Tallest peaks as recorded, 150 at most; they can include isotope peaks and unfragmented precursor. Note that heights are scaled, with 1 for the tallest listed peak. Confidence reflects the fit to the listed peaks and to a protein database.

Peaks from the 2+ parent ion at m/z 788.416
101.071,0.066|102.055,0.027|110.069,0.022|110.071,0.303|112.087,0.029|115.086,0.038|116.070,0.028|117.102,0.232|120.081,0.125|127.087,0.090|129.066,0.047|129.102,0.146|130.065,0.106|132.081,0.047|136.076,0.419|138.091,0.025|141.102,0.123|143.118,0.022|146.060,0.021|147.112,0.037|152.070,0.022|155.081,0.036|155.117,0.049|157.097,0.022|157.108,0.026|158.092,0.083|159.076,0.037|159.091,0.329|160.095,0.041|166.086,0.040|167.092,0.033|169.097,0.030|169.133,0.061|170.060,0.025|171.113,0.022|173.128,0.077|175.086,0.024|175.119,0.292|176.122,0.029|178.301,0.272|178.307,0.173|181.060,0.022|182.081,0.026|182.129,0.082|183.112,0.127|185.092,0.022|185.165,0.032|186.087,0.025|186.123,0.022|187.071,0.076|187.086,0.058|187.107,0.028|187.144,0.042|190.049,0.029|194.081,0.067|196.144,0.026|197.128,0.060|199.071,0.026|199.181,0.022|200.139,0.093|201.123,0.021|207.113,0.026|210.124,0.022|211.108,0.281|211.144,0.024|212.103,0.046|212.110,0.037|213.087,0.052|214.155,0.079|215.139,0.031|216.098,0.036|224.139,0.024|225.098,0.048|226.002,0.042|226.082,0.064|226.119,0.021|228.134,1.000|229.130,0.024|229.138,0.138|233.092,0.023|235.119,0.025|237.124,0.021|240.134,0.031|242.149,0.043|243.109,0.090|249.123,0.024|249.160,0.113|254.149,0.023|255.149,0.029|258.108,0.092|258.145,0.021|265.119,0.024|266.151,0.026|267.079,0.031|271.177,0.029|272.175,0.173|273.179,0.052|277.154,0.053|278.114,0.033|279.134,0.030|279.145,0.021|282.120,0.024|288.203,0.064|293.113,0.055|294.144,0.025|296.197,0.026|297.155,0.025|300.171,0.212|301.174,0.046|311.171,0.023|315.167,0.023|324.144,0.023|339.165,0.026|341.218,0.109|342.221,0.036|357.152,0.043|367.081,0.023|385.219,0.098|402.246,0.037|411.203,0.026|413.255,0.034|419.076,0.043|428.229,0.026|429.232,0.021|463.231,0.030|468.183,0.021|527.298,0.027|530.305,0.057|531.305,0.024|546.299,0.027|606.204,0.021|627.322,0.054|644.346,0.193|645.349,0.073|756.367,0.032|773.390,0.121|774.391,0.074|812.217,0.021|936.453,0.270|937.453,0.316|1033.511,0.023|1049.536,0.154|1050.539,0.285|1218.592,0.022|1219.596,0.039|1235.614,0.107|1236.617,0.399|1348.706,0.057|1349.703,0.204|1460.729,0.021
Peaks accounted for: 175.119 [y1] | 288.203 [y2] | 402.246 [y3] | 530.305 [y4] | 644.346 [y5] | 773.390 [y6] | 936.453 [y7] | 1049.536 [y8] | 1235.614 [y9] | 1348.706 [y10] | 228.134 [b2] | 341.218 [b3] | 527.298 [b4] | 157.108 [y1-H2O] | 158.092 [y1-NH3] | 271.177 [y2-NH3] | 385.219 [y3-NH3] | 627.322 [y5-NH3] | 756.367 [y6-NH3] | 1218.592 [y9-NH3] | 210.124 [b2-H2O] | 211.108 [b2-NH3] | 200.139 [a2] | 357.152 [internal-NQN] | 413.255 [internal-IWL] | 428.229 [internal-QIW] | 463.231 [internal-WLY] | 101.071 [imm(Q)] | 102.055 [imm(E)] | 112.087 [imm(R-NH3)] | 136.076 [imm(Y)] | 159.091 [imm(W)] | 160.095 [imm(W) isotope] | 176.122 [y1 isotope] | 212.110 [b2-NH3 isotope] | 229.138 [b2 isotope] | 342.221 [b3 isotope] | 531.305 [y4 isotope] | 645.349 [y5 isotope] | 774.391 [y6 isotope] | 937.453 [y7 isotope]
Rank 1: VQIWLYENQNLR
ID confidence: confident
Other candidates: none found
Theoretical neutral mass: 1574.8205 Da | Cleavages seen: 10 of 11 | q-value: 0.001 | Source protein: Small nuclear ribonucleoprotein E (O3P69_008154, A0AAW0T233) | Position in protein: 30-41

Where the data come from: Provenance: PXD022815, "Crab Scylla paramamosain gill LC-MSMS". Sample: Scylla paramamosain. Proteins were digested with trypsin. Instrument: Orbitrap Fusion Lumos; fragmentation: HCD.